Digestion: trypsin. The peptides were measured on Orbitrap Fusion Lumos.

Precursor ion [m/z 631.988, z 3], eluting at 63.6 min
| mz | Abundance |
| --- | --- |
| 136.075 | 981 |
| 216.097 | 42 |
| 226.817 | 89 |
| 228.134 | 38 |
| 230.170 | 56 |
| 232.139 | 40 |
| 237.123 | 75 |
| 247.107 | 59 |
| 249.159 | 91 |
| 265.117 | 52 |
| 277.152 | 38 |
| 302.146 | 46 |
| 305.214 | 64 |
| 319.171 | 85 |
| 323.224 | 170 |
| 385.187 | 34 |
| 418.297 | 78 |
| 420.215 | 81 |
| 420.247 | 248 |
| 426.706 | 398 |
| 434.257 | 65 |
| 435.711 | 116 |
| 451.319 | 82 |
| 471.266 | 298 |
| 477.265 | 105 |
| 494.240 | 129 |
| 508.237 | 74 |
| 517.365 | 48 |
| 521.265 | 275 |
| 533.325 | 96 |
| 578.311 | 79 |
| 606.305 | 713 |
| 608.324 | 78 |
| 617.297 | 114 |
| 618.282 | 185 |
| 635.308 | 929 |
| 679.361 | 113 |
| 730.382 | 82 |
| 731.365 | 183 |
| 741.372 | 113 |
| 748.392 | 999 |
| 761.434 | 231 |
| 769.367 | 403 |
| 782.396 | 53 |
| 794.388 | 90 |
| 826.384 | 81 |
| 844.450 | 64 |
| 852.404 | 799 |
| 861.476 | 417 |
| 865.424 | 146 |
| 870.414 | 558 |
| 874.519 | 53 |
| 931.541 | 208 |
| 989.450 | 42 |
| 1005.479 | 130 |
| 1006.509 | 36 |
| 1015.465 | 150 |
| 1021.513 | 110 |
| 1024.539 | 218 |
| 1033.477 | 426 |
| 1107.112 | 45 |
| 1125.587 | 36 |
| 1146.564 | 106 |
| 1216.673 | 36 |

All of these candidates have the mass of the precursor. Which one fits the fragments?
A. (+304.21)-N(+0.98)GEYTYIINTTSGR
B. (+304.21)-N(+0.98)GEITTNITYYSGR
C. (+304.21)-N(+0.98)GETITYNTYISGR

A, peptide (+304.21)-N(+0.98)GEYTYIINTTSGR. Series b and y, matched ions: 15 for A, 5 for B and 5 for C.

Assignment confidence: 99%
Peaks accounted for:
136.075 Imm-Y
216.097 internal NT
228.134 internal IN
232.139 y2
237.123 internal YT-CO
247.107 internal YT-H2O
249.159 internal YI-CO
265.117 internal YT
277.152 internal YI
302.146 y3-NH3
305.214 cleaved tag
319.171 y3
420.215 y4
477.265 b2
521.265 y5
578.311 a3
606.305 b3
617.297 y6-H2O
618.282 y6-NH3
635.308 y6
730.382 y7-H2O
731.365 y7-NH3
741.372 a4
748.392 y7
769.367 b4
844.450 y8-NH3
852.404 b5-H2O
861.476 y8
870.414 b5
1005.479 a6
1015.465 b6-H2O
1024.539 y9
1033.477 b6
1125.587 y10
1146.564 b7